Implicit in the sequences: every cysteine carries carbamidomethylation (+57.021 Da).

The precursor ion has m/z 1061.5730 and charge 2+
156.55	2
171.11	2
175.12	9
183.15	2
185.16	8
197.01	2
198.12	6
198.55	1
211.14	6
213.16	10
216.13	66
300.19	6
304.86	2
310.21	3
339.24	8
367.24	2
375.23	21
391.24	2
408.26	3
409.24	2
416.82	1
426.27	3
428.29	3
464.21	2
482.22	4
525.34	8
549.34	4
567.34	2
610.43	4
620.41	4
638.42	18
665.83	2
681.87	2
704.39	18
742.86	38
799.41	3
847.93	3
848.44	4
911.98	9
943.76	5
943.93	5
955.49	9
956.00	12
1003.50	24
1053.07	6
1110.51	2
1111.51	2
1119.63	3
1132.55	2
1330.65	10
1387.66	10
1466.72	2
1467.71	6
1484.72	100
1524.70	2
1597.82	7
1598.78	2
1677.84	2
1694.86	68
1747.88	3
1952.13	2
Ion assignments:
- y1, 175.12
- internal-PL-CO, 183.15
- a2, 185.16
- internal-SK-H2O, 198.12
- internal-PL, 211.14
- b2, 213.16
- internal-SK, 216.13
- b3, 300.19
- internal-KPL, 339.24
- y3, 375.23
- internal-ISKP, 426.27
- b4, 428.29
- internal-PGPTE, 482.22
- b5, 525.34
- a6, 610.43
- b6-H2O, 620.41
- b6, 638.42
- y12 2+, 665.83
- y6, 704.39
- y14 2+, 742.86
- y15 2+, 799.41
- y16 2+, 847.93
- y17 2+, 911.98
- y18 2+, 955.49
- y18 2+ isotope, 956.00
- y9, 1003.50
- precursor-NH3 2+, 1053.07
- b11, 1119.63
- y10, 1132.55
- y12, 1330.65
- y13, 1387.66
- y14-H2O, 1466.72
- y14-NH3, 1467.71
- y14, 1484.72
- y15, 1597.82
- y16-NH3, 1677.84
- y16, 1694.86
- b17, 1747.88
Candidate: VISKPLPGPTEPSDTLDSIR
Chance of being right: 99%
Modifications: none
Bond coverage: 12 of 19
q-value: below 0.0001
Protein match: Smoothelin (Smtn, Q921U8)
Taxon: Mus musculus
Neutral mass: 2121.131 Da

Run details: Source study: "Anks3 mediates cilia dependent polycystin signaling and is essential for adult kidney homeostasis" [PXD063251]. The biological material was derived from Mus musculus. Recorded for this sample: strain: Pkd1 flox/flox; Pax8rtTA; TetOCre; material: primary kidney cell culture; extract: anti-Anks3 immunoprecipitate, 75 kDa gel band. Cleavage enzyme: trypsin. Acquired on Q Exactive Plus.